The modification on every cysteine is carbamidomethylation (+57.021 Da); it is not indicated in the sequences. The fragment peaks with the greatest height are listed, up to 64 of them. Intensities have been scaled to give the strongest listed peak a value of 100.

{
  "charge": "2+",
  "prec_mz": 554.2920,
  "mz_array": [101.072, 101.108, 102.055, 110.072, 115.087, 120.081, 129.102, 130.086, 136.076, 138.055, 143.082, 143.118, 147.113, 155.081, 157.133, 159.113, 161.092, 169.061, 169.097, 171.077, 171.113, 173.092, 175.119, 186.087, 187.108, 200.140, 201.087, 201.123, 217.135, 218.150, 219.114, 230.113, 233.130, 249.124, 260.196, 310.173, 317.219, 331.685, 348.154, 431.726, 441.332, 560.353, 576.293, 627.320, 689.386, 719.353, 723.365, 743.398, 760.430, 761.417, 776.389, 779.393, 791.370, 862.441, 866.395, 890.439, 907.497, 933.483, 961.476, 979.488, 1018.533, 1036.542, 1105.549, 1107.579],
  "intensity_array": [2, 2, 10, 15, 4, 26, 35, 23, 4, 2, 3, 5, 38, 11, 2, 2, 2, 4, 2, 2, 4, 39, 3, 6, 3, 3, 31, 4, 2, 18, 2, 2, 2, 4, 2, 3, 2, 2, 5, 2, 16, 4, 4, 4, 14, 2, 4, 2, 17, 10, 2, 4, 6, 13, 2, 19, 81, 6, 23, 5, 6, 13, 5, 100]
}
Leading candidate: AEFAERSVAK [confident]
Precursor mass error: -2.3 ppm | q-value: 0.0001 | Neutral mass: 1106.569 Da | Order not fixed by the main ion series: R6-S7
Fragment annotation: 147.11 (y1 +K) | 218.15 (y2 +A) | 317.22 (y3 +V) | 560.35 (y5 +RS) | 689.39 (y6 +E) | 760.43 (y7 +A) | 907.50 (y8 +F) | 1036.54 (y9 +E) | 201.09 (b2 +AE) | 348.15 (b3 +F) | 791.37 (b7) | 890.44 (b8 +V) | 961.48 (b9 +A) | 129.10 (y1-H2O) | 130.09 (y1-NH3) | 200.14 (y2-H2O) | 201.12 (y2-NH3) | 743.40 (y7-NH3) | 1018.53 (y9-H2O) | 173.09 (a2) | 862.44 (a8) | 933.48 (a9) | 1107.58 (precursor) | 143.12 (internal-VA-CO) | 159.11 (internal-SV-CO) | 169.10 (internal-SV-H2O) | 171.11 (internal-VA) | 187.11 (internal-SV) | 219.11 (internal-FA) | 101.11 (immonium K) | 102.06 (immonium E) | 120.08 (immonium F)

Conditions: The sample analysed here came from Danio rerio. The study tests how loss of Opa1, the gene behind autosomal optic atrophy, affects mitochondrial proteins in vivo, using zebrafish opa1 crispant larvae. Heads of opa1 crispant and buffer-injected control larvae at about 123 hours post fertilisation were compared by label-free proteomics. Conditions of this sample: material: larval heads. Digestion of the proteins employed trypsin. Data acquired on Q Exactive. Charge deconvolution was applied to those fragments whose charge was readable.